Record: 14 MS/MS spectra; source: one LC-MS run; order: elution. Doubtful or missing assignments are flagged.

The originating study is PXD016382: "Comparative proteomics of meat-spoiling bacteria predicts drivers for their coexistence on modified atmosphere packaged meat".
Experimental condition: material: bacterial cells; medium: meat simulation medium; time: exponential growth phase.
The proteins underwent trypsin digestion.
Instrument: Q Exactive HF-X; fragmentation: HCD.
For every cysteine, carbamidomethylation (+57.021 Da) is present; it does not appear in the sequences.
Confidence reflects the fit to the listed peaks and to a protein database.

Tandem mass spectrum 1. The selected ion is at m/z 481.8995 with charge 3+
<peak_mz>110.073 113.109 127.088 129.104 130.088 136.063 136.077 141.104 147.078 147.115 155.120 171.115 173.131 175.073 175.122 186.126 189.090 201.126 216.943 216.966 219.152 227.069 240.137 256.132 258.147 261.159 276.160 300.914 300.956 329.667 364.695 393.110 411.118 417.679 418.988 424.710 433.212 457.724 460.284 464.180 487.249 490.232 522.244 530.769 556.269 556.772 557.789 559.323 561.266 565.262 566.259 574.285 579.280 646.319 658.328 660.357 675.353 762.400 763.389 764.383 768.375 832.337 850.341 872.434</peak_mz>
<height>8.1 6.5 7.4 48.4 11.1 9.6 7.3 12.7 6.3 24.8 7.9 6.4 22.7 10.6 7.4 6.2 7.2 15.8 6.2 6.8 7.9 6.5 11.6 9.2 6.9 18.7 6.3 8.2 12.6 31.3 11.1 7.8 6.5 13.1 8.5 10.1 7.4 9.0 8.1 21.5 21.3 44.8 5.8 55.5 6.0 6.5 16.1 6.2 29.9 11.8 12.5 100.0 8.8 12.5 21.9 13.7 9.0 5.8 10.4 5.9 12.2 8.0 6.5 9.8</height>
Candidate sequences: unassigned
Precursor neutral mass: 1442.677 Da

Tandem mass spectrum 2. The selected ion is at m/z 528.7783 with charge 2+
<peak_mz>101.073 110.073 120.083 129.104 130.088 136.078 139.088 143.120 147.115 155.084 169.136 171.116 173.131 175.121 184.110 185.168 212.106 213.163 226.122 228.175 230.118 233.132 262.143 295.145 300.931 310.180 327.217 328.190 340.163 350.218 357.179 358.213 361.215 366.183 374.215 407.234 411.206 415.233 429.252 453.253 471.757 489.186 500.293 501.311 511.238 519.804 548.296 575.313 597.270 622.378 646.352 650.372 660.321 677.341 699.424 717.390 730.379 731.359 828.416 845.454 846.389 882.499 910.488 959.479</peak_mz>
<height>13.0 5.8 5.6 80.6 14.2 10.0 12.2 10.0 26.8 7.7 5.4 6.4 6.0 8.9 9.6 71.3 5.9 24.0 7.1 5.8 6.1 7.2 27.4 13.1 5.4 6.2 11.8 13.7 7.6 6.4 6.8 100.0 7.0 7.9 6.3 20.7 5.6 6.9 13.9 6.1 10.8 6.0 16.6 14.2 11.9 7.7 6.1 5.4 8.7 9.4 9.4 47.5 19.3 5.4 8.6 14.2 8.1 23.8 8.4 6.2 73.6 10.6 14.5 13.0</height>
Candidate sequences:
1. QPNIGVDEGK | 45%
Precursor neutral mass: 1055.542 Da
Matched peaks:
- 101.073: a1
- 129.104: y1-H2O
- 130.088: y1-NH3
- 147.115: y1
- 226.122: b2
- 340.163: b3
- 453.253: b4
- 717.390: y7
Looks chimeric with: VLDACAAPGGK, charge 2, m/z 529.78; its peaks: b2 213.163, b3 328.190, y4 358.213, y5 429.252, y6 500.293, y7 660.321, y8 731.359, y9 846.389, y10 959.479

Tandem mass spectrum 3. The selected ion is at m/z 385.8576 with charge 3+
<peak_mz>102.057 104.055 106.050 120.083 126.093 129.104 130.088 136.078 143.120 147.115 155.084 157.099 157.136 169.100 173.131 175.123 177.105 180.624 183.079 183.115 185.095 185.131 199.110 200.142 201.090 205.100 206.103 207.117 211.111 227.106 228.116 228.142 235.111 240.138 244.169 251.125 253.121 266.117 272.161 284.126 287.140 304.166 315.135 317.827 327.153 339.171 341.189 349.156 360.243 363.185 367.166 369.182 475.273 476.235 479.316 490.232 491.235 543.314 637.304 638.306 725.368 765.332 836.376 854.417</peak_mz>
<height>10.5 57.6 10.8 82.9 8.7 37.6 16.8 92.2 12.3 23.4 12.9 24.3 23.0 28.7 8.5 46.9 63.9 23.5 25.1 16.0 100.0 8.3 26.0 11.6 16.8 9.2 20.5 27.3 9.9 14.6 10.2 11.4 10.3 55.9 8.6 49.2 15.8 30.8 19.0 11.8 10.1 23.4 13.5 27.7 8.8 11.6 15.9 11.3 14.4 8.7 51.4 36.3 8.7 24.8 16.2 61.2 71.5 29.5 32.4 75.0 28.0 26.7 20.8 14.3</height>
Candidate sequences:
1. GFPESYDGKR | 75%
Precursor neutral mass: 1154.551 Da
Matched peaks:
- 102.057: E immonium
- 120.083: F immonium
- 136.078: Y immonium
- 175.123: y1
- 177.105: a2
- 180.624: y3 2+
- 205.100: b2
- 317.827: y8 3+
- 360.243: y3
- 363.185: y6 2+
- 475.273: y4
- 476.235: y8 2+
- 491.235: b9 2+
- 725.368: y6
- 854.417: y7

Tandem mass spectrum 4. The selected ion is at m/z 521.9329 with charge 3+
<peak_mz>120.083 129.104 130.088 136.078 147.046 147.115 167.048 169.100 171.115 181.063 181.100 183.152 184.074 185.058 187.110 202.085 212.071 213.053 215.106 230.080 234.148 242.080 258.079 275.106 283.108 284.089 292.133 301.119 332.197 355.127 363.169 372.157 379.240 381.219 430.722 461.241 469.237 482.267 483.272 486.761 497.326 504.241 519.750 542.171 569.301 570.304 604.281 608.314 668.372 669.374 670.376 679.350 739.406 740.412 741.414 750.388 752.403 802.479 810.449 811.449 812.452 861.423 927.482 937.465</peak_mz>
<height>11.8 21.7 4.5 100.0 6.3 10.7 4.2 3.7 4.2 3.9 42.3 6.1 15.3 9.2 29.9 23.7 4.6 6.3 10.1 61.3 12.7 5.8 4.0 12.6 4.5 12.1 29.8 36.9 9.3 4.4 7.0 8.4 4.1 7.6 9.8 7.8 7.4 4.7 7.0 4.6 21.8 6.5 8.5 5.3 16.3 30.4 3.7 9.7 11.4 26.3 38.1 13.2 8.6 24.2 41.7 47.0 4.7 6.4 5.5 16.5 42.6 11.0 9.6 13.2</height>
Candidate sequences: unassigned
Precursor neutral mass: 1562.777 Da

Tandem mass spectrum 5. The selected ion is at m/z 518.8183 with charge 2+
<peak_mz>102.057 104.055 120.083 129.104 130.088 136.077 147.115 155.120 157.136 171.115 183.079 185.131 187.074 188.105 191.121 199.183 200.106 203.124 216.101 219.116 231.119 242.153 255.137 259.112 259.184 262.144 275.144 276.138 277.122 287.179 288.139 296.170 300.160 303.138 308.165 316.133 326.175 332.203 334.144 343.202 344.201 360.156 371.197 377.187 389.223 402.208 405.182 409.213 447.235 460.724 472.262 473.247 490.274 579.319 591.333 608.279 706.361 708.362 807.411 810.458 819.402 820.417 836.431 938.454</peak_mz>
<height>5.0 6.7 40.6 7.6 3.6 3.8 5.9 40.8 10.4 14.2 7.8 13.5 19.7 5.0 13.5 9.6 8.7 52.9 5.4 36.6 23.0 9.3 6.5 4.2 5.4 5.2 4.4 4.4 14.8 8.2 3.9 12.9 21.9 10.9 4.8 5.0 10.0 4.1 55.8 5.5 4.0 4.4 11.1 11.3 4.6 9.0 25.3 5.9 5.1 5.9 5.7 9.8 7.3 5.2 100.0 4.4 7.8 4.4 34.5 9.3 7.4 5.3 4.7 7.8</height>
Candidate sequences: none found
Precursor neutral mass: 1035.622 Da

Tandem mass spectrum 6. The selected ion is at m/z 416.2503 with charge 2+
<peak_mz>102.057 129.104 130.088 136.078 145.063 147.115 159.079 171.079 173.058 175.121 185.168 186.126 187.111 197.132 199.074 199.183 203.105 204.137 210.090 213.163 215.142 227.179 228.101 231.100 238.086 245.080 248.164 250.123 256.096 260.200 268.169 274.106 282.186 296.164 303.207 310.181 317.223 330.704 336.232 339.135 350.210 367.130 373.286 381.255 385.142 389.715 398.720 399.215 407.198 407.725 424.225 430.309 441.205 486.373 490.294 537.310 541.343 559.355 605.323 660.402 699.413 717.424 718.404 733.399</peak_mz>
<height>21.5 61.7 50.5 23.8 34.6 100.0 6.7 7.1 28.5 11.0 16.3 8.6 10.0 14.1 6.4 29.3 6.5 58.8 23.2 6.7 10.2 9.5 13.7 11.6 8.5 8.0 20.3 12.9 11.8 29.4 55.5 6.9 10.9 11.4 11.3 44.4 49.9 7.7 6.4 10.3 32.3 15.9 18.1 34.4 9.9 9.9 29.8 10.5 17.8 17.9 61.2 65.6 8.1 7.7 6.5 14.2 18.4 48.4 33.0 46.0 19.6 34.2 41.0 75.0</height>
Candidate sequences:
1. ESEILIK | 65%
2. LIDTIEK | 10%
Precursor neutral mass: 830.486 Da
Matched peaks (top candidate):
- 102.057: a1
- 130.088: y1-NH3
- 147.115: y1
- 199.074: b2-H2O
- 260.200: y2
- 373.286: y3
- 407.725: precursor-NH3 2+
- 441.205: b4-H2O
- 486.373: y4

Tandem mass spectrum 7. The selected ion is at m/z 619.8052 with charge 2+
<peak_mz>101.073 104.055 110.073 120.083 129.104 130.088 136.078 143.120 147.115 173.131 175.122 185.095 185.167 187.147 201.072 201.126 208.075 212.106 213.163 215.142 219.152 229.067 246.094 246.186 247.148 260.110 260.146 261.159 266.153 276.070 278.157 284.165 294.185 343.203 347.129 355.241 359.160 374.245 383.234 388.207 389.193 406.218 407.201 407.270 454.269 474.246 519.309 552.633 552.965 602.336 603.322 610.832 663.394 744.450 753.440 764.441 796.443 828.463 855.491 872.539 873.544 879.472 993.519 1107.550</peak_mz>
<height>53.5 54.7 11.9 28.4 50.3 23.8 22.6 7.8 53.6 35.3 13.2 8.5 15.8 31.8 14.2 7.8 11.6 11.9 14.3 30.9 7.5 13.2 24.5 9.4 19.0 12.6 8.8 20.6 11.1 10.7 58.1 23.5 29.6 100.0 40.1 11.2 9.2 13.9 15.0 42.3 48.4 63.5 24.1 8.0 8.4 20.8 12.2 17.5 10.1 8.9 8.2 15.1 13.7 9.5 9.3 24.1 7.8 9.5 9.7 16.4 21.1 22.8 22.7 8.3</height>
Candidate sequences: unassigned
Precursor neutral mass: 1237.596 Da

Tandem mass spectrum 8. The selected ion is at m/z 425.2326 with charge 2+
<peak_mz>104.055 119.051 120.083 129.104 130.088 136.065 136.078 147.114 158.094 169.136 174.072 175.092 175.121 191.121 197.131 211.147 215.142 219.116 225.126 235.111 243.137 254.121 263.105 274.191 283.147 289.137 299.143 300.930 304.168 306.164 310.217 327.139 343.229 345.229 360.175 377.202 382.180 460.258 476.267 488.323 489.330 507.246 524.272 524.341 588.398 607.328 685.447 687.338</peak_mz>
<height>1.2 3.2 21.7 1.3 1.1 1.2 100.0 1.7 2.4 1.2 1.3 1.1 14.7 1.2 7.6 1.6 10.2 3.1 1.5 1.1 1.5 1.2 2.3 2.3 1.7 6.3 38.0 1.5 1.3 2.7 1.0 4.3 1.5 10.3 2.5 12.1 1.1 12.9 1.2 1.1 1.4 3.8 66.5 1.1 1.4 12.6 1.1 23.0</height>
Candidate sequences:
1. ELFDAVR | 90%
Error: +13.4 ppm
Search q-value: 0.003
Precursor neutral mass: 848.451 Da
Matched peaks:
- 120.083: F immonium
- 158.094: y1-NH3
- 175.121: y1
- 215.142: a2
- 225.126: b2-H2O
- 243.137: b2
- 274.191: y2
- 304.168: y5 2+
- 345.229: y3
- 460.258: y4
- 607.328: y5

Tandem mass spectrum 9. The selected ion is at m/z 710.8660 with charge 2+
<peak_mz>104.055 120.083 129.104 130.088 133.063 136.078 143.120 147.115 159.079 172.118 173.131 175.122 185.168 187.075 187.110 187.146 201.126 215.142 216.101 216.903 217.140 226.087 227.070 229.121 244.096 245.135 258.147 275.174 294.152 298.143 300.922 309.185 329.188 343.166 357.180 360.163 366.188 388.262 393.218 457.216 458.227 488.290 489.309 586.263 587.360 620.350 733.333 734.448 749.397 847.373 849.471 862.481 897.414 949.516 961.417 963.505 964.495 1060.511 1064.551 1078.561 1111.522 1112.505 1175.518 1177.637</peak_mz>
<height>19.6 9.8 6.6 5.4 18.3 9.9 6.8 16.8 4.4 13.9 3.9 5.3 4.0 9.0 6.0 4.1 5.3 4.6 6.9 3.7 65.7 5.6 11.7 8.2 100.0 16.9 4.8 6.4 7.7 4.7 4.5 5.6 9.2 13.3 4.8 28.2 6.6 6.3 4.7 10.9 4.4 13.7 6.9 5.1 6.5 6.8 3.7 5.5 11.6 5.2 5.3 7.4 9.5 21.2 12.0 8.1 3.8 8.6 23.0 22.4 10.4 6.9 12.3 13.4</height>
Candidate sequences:
1. DQVESIEMTIQK | 99%
Error: +18.2 ppm
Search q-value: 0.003
Precursor neutral mass: 1419.717 Da
Matched peaks:
- 104.055: M immonium
- 129.104: y1-H2O
- 130.088: y1-NH3
- 147.115: y1
- 173.131: internal SI-CO
- 187.146: internal TI-CO
- 201.126: internal SI
- 215.142: internal TI
- 216.101: a2
- 226.087: b2-H2O
- 227.070: b2-NH3
- 229.121: internal VE
- 244.096: b2
- 258.147: y2-NH3
- 275.174: y2
- 343.166: b3
- 357.180: internal QVE
- 388.262: y3
- 489.309: y4
- 620.350: y5
- 749.397: y6
- 862.481: y7
- 949.516: y8
- 1078.561: y9
- 1177.637: y10
Looks chimeric with: MLDVNNFEYM(ox)K, charge 2, m/z 710.33; its peaks: b2 245.135, y2 294.152, b3 360.163, y3 457.216, y4 586.263, y5 733.333, y6 847.373, y7 961.417, y9 1175.518

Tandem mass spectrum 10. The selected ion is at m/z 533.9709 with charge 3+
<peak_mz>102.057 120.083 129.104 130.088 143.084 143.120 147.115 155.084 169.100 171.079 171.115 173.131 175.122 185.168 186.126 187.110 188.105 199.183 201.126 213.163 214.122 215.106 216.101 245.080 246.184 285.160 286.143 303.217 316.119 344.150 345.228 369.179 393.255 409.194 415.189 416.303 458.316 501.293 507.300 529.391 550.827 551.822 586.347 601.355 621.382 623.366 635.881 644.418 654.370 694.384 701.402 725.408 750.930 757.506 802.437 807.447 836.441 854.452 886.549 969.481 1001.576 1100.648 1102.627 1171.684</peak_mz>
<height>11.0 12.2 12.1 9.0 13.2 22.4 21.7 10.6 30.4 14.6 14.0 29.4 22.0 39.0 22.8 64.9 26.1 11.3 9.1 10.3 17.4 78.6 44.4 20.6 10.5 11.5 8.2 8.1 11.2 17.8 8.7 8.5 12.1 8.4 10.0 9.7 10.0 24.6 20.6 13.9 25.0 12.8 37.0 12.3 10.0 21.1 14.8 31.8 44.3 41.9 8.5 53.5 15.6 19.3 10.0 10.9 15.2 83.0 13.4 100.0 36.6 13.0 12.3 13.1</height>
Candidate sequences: not identified
Precursor neutral mass: 1598.891 Da

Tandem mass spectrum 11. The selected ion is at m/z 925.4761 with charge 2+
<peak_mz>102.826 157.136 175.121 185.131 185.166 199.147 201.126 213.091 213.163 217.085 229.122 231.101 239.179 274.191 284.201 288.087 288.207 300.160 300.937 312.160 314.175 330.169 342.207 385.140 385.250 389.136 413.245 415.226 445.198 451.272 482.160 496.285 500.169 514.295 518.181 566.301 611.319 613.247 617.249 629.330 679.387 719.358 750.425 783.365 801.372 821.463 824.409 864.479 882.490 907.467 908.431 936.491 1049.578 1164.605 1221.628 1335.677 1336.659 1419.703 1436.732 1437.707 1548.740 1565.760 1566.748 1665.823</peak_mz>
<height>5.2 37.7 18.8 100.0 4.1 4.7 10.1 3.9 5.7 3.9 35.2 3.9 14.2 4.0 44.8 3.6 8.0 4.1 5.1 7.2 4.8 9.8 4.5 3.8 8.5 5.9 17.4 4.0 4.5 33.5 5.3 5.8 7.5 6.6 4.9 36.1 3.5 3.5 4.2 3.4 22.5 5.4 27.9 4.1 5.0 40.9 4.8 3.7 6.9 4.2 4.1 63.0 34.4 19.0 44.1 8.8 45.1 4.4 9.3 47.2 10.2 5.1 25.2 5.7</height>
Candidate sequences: no reliable match
Precursor neutral mass: 1848.938 Da

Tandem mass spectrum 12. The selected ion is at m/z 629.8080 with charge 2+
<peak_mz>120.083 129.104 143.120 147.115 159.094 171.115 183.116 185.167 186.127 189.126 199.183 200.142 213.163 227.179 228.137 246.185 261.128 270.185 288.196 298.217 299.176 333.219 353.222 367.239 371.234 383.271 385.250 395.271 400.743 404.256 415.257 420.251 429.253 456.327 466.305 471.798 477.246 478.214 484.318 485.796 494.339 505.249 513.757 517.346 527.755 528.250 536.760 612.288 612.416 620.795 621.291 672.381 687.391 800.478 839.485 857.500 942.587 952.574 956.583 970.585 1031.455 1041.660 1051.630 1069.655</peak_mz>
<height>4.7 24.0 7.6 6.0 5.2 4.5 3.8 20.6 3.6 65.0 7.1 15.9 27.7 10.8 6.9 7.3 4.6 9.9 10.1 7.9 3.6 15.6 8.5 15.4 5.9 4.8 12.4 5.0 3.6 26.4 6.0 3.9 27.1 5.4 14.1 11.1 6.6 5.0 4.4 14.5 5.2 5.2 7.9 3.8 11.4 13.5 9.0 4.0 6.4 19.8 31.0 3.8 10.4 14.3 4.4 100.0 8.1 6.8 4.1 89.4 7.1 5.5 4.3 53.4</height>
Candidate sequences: none found
Precursor neutral mass: 1257.601 Da

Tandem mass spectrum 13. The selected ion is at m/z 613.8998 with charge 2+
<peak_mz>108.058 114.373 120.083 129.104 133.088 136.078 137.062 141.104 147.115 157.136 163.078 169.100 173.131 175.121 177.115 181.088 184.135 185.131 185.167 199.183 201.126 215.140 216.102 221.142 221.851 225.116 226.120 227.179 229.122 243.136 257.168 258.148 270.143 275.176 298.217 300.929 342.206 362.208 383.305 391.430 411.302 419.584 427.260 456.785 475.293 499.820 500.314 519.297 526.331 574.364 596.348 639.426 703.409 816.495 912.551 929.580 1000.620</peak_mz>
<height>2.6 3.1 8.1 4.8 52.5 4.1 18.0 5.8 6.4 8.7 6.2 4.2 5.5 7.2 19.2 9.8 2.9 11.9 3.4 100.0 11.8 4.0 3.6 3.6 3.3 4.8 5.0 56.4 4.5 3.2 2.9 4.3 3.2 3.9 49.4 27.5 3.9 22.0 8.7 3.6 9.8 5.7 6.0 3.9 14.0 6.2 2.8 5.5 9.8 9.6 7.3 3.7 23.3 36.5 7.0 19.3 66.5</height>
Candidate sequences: not identified
Precursor neutral mass: 1225.785 Da

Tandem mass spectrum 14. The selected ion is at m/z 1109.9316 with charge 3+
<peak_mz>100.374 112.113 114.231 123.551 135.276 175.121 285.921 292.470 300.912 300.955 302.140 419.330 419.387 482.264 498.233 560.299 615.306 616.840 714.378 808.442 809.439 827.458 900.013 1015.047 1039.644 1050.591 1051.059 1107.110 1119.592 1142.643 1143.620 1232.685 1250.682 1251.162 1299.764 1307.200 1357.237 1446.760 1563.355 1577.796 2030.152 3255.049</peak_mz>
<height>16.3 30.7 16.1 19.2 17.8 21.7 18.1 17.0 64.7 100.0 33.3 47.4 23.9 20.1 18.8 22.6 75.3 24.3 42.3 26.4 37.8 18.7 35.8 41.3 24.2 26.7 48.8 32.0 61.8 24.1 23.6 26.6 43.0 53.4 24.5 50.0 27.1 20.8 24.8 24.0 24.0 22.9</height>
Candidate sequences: unknown
Precursor neutral mass: 3326.773 Da